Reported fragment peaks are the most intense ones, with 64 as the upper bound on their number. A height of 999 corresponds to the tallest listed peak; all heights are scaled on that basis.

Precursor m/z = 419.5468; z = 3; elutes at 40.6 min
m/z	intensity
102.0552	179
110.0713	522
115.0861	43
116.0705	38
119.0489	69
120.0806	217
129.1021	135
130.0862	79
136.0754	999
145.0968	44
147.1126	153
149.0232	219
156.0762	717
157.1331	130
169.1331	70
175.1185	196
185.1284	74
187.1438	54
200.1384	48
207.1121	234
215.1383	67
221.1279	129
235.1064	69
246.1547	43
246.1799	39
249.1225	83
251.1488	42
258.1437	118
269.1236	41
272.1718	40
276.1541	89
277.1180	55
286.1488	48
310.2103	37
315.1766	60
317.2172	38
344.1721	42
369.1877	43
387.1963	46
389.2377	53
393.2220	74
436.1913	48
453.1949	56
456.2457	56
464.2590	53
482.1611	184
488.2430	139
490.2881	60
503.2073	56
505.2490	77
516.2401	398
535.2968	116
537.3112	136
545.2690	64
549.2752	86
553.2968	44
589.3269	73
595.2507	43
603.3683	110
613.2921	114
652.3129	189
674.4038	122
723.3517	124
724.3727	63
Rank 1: ERTEPVEFIH (secure)
Share of listed intensity explained: 33%
Bond coverage: 6 of 9
Residues the ladder does not order: E1-R2, E7-I9
Ion assignments: 156.0762 -> y1, 110.0713 -> H immonium, 516.2401 -> b4, 120.0806 -> F immonium, 102.0552 -> a1, 488.2430 -> a4, 613.2921 -> b5, 545.2690 -> y4, 286.1488 -> b2, 387.1963 -> b3, 369.1877 -> b3-H2O, 251.1488 -> y2-H2O, 269.1236 -> b2-NH3
Likely co-fragmented peptide: YALTIEK (2+, m/z 419.24): 147.1126 -> y1, 235.1064 -> b2, 276.1541 -> y2, 389.2377 -> y3, 490.2881 -> y4, 603.3683 -> y5, 674.4038 -> y6

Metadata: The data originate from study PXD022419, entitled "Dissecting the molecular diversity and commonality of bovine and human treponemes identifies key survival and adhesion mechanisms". Recorded for this sample: material: cell pellet. The protein sample was treated with trypsin for digestion. The mass spectrometer used for acquisition was Q Exactive.